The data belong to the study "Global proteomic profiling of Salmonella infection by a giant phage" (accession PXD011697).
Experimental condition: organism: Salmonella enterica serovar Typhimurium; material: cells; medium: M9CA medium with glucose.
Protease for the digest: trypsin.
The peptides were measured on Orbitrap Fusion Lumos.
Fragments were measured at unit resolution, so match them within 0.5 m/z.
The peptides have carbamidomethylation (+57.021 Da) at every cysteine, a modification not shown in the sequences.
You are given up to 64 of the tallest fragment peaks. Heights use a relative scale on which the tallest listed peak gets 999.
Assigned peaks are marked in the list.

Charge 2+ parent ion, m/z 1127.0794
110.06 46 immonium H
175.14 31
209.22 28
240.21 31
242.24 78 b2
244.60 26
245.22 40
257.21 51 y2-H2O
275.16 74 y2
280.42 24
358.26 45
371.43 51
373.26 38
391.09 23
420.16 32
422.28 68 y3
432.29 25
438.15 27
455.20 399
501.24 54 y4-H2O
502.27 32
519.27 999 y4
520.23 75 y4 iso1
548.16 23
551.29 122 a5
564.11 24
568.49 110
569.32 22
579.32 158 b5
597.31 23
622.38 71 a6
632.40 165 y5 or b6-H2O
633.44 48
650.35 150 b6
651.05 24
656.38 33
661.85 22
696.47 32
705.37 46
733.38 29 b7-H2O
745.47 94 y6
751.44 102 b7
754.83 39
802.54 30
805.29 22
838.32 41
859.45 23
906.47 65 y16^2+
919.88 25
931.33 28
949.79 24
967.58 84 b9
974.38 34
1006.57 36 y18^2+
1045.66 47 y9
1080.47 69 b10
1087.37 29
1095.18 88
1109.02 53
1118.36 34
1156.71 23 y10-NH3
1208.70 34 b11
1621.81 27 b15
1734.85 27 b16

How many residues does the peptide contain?
The peptide is 20 residues long.

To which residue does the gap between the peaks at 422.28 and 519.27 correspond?
The gap is 96.99, which matches proline (P), residue mass 97.05.

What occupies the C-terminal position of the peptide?
Lysine (K).

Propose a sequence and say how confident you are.
LQEAHATSELQNSVLLPM[+15.9949]QK, almost certain, 99%

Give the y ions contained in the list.
y2, y3, y4, y6, y9, y16 and y18.